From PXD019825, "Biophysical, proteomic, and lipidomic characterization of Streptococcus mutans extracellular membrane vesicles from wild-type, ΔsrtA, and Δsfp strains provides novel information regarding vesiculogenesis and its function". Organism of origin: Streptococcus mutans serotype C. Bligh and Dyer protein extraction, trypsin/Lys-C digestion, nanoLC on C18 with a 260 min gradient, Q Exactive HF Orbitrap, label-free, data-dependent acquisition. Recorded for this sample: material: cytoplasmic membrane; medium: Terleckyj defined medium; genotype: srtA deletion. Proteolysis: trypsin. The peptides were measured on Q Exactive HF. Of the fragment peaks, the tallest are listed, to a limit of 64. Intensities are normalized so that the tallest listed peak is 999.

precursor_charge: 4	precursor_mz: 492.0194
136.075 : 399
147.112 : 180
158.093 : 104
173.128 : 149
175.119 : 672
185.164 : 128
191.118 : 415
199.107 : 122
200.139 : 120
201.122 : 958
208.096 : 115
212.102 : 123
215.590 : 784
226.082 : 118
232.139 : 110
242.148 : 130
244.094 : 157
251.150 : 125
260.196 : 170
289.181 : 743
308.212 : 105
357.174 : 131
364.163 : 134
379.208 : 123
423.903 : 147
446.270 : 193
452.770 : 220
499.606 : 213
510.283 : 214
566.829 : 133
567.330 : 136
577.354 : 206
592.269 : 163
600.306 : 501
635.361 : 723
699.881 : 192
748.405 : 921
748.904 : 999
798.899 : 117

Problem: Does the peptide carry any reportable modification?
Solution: No.

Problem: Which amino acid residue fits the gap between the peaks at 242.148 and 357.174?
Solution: The gap comes to 115.026. The residue that fits is aspartate (D), residue mass 115.027.

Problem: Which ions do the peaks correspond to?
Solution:
158.093	y1-NH3+
175.119	y1+
242.148	b2+
289.181	y4++
357.174	b3+
364.163	internal PEH
423.903	y10+++
452.770	y7++
510.283	y8++
566.829	y9++
567.330	y9++ 13C
577.354	y4+
592.269	internal PEHID
635.361	y10++
699.881	y11++
748.405	y12++
748.904	y12++ 13C

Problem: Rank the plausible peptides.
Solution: {"LQDIPEHIDIVDVFRR": 0.99}

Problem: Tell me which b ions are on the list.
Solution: b2 and b3.